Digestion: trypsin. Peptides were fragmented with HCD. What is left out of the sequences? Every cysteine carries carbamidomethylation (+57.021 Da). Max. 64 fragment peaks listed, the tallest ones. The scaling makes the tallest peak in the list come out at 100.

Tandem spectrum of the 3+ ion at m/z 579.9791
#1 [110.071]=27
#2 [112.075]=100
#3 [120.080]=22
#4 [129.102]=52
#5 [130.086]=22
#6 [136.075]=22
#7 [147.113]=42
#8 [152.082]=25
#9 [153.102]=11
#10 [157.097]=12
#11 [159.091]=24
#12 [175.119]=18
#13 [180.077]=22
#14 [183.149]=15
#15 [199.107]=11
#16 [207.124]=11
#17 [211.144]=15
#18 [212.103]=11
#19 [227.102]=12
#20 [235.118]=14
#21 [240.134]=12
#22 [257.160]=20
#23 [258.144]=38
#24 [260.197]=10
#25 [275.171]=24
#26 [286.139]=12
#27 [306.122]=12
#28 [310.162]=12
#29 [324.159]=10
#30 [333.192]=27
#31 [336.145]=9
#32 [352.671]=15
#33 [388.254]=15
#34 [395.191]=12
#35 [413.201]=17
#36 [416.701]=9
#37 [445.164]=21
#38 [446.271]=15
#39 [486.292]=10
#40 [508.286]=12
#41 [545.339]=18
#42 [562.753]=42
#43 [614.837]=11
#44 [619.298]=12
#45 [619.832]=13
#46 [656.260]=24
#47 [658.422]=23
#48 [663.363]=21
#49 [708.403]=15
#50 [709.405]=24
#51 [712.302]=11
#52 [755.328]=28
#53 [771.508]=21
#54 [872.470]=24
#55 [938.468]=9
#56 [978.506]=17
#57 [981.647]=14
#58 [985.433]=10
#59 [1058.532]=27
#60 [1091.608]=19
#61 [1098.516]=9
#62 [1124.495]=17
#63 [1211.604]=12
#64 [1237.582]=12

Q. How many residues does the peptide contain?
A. A total of 16 residues.

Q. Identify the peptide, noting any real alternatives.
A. (+42.01)-PSSVPHGAGYELLIQK (confident)

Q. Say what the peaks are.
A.
147.113 y1
275.171 y2
388.254 y3
1091.608 y10
614.837 y11^2
663.363 y12^2
227.102 b2
413.201 b4
324.159 b6^2
352.671 b7^2
416.701 b9^2
1124.495 b11
562.753 b11^2
1237.582 b12
619.298 b12^2
129.102 y1-18
130.086 y1-17
257.160 y2-18
258.144 y2-17
395.191 b4-18
112.075 a1
199.107 a2
286.139 a3
207.124 internal PH-28
235.118 internal PH
110.071 immonium H
136.075 immonium Y

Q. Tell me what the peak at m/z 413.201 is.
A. At m/z 413.201: b4, corresponding to the first 4 residues (PSSV), charge 1+.

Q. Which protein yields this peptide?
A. Isochorismatase domain-containing protein 1 (ISOC1, Q96CN7), residues 38 to 53.

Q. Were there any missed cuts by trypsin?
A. No site was missed.